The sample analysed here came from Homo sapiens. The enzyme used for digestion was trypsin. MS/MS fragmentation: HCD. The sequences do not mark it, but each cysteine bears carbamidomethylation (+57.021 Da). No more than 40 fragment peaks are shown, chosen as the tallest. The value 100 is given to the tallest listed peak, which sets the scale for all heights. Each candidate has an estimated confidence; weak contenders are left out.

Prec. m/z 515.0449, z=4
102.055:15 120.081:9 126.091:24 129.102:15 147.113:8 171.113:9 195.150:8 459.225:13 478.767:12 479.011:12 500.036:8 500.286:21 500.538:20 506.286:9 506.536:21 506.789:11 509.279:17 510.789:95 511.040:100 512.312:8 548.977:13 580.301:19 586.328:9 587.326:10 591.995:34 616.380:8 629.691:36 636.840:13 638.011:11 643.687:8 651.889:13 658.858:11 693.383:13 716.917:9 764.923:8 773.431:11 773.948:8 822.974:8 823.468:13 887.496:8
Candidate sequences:
#1 [+42.0106]-KLEVNEAELLRRRNFK (strong, 90%)
Formula: C90H153N29O26 | Calculated mass: 2056.1542 Da | Cleavages seen: 7 of 15 | Protein: Caveolae-associated protein 1 (CAVIN1, Q6NZI2) | Protein positions: 137-152 | Order not fixed by the main ion series: N5-E6, E8-F15
Ion assignments: 102.055 -> imm E; 120.081 -> imm F; 129.102 -> y1-H2O; 147.113 -> y1; 171.113 -> b1; 510.789 -> prec-NH3 4+; 511.040 -> prec-NH3 4+ isotope; 512.312 -> b4; 548.977 -> y13 3+; 591.995 -> y14 3+; 616.380 -> y9 2+; 629.691 -> y15 3+; 651.889 -> y10 2+; 764.923 -> y12-NH3 2+; 773.431 -> y12 2+; 822.974 -> y13 2+; 823.468 -> y13 2+ isotope; 887.496 -> y14 2+